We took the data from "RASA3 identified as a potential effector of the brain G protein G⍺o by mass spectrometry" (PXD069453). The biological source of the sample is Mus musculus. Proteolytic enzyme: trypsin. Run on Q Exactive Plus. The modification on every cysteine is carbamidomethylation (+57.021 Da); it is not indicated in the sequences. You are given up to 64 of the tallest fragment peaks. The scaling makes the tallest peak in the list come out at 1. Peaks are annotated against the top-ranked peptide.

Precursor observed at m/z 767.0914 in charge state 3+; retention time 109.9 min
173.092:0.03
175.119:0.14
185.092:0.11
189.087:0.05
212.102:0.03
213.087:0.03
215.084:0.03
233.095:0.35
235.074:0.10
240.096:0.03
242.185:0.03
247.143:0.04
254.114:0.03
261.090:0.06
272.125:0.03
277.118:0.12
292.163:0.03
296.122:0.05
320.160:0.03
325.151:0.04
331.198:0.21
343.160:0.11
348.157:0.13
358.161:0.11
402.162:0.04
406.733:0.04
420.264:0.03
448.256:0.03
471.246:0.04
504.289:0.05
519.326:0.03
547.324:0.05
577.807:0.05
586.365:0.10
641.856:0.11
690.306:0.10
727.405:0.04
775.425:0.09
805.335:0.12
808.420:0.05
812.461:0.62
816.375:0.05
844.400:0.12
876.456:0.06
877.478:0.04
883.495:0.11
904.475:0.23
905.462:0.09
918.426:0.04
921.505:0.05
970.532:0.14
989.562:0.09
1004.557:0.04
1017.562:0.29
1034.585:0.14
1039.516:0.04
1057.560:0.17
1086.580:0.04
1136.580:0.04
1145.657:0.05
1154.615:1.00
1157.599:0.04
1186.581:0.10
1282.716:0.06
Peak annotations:
175.119: y1
586.365: y5
812.461: y7
406.733: y7²⁺
883.495: y8
970.532: y9
1057.560: y10
1154.615: y11
577.807: y11²⁺
1282.716: y12
641.856: y12²⁺
1004.557: y19²⁺
292.163: b2
448.256: b4
547.324: b5
775.425: b7
904.475: b8
1017.562: b9
1145.657: b10
519.326: a5
989.562: a9
185.092: int(PS)
242.185: int(IK)
254.114: int(PSS-H2O)
272.125: int(PSS)
320.160: int(YGV)
343.160: int(PSSA)
358.161: int(LDE)
471.246: int(LDEI)
Peptide candidates:
1. KYGVVLDEIKPSSAPELQAVR [almost certain]
Mods: none; Bond coverage: 13 of 20; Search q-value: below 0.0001; Protein match: Coatomer subunit epsilon (Cope, O89079); Organism: Mus musculus; Precursor neutral mass: 2298.252 Da; Order taken from the database: K1-Y2, G3-V4, L6-D7, P15-E16, L17-V20